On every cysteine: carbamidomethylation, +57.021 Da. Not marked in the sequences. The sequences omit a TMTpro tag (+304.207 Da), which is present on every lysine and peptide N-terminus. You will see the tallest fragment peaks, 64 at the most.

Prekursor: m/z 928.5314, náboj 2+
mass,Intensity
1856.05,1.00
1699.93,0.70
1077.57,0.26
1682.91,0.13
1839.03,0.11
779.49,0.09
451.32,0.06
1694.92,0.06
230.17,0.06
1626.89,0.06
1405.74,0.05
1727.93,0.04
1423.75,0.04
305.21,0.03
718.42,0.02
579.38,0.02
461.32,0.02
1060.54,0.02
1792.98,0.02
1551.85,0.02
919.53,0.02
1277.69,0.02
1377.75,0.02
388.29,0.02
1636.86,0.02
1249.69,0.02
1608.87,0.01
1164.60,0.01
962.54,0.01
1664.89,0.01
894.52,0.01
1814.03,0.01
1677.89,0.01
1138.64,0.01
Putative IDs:
1. RQEMLDSLQK | very strong, 99%
Precursor mass error: -0.0 ppm
Backbone bonds with an ion: 7 of 9
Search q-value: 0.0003
Explained peaks: tag ion at 305.21, y1 at 451.32, b1 at 461.32, y2 at 579.38, b3 at 718.42, y4 at 779.49, y5 at 894.52, precursor-H2O^2+ at 919.53, b5 at 962.54, b6-NH3 at 1060.54, b6 at 1077.57, y7 at 1138.64, b7 at 1164.60, a8 at 1249.69, b8 at 1277.69, a9 at 1377.75, b9 at 1405.74, precursor at 1856.05

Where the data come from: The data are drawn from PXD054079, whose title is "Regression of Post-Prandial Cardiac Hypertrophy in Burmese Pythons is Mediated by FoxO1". Organism: Python bivittatus. Sample details: material: heart ventricle tissue; mixed: pooled feeding timepoints (TMT multiplex). The proteins had been digested by trypsin. Spectra from Q Exactive HF-X. Charge deconvolution was applied to those fragments whose charge was readable.